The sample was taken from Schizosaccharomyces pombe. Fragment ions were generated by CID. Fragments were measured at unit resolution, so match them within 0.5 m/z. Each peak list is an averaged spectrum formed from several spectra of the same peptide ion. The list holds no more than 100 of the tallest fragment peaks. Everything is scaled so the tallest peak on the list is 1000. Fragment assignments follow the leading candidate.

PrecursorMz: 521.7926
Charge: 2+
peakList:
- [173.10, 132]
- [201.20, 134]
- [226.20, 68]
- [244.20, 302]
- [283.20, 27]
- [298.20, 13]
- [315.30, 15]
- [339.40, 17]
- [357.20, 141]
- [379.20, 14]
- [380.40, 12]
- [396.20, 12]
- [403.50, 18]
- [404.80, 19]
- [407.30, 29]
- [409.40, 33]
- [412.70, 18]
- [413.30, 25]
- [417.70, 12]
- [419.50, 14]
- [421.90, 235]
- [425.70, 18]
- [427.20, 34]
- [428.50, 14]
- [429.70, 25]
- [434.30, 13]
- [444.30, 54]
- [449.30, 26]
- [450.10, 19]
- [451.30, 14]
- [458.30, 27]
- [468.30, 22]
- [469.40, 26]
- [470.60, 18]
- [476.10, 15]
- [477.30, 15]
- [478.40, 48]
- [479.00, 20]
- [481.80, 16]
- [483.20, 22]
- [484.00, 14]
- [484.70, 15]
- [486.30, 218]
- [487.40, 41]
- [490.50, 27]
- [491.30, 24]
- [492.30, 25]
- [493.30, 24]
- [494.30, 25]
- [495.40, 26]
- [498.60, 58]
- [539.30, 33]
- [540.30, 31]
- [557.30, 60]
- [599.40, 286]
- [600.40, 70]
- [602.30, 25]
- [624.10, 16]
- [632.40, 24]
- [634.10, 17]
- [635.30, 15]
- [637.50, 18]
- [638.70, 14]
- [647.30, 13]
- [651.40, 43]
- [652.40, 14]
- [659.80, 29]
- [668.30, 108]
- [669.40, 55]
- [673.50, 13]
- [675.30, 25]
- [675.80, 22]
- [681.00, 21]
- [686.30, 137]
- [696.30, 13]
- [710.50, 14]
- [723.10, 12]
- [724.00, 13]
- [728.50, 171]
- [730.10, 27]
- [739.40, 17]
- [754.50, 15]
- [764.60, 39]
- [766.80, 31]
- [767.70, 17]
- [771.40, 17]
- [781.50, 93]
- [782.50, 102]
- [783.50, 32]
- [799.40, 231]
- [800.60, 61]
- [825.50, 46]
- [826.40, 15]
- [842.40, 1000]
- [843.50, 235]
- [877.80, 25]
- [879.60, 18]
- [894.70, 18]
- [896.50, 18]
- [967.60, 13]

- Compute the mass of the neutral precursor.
  Subtract 1.00728 from the m/z and multiply the result by 2: 1041.571 Da.

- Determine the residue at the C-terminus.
  Lysine (K).

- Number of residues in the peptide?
  Peptide length = 9 residues.

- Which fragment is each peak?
  244.20 = y2 +PK, 357.20 = y3 +I, 486.30 = y4 +E, 599.40 = y5 +I, 728.50 = y6 +E, 842.40 = y7 +N, 421.90 = y7++, 201.20 = b2 +SL, 444.30 = b4 +NE, 557.30 = b5 +I, 686.30 = b6 +E, 799.40 = b7 +I, 226.20 = y2-H2O, 468.30 = y4-H2O, 825.50 = y7-NH3, 427.20 = b4-NH3, 539.30 = b5-H2O, 668.30 = b6-H2O, 781.50 = b7-H2O, 782.50 = b7-NH3, 173.10 = a2, 487.40 = y4 isotope, 600.40 = y5 isotope, 783.50 = b7-NH3 isotope, 800.60 = b7 isotope, 826.40 = y7-NH3 isotope, 843.50 = y7 isotope

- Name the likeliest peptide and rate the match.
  {"SLNEIEIPK": "confident"}